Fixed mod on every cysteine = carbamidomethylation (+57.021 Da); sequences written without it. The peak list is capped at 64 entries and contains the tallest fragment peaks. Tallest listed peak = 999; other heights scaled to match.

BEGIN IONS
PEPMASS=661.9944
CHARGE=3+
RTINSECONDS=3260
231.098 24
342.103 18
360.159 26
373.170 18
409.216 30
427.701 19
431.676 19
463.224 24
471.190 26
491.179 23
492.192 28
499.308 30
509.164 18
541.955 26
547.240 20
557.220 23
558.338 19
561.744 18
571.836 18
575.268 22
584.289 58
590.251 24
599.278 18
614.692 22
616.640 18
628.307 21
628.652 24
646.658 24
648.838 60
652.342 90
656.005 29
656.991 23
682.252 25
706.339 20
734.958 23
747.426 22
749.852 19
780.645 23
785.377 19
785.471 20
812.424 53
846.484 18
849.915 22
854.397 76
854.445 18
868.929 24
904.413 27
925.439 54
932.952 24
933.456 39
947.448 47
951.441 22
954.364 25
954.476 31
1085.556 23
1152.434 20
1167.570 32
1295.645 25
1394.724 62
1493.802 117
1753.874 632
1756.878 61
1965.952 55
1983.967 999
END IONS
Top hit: TEMEVVKELASDDKAYR
Estimated probability: 99%
Modifications: none
Error: -0.3 ppm
Share of listed intensity explained: 68%
Backbone bonds with an ion: 9 of 16
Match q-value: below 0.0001
Protein: Response regulator receiver domain-containing protein (SAMN05444388_11078, A0A1M5SPD1)
Taxon: Flavobacterium johnsoniae
Precursor neutral mass: 1982.961 Da
What each peak is: [(1983.967, "p+"), (1753.874, "y15+"), (1493.802, "y13+"), (652.342, "y5+"), (854.397, "y7+"), (1394.724, "y12+"), (584.289, "y10++"), (925.439, "y8+"), (933.456, "y16-NH3++"), (1167.570, "y10+"), (409.216, "y3+"), (360.159, "MEV internal"), (1295.645, "y11+"), (590.251, "b5+"), (868.929, "y15-NH3++"), (231.098, "b2+"), (932.952, "y16-H2O++"), (463.224, "y8++"), (491.179, "b4+"), (427.701, "y7++")]

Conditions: The sample material stems from Flavobacterium johnsoniae. Conditions of this sample: medium: CYE medium. enzyme=trypsin. Instrument: timsTOF Pro.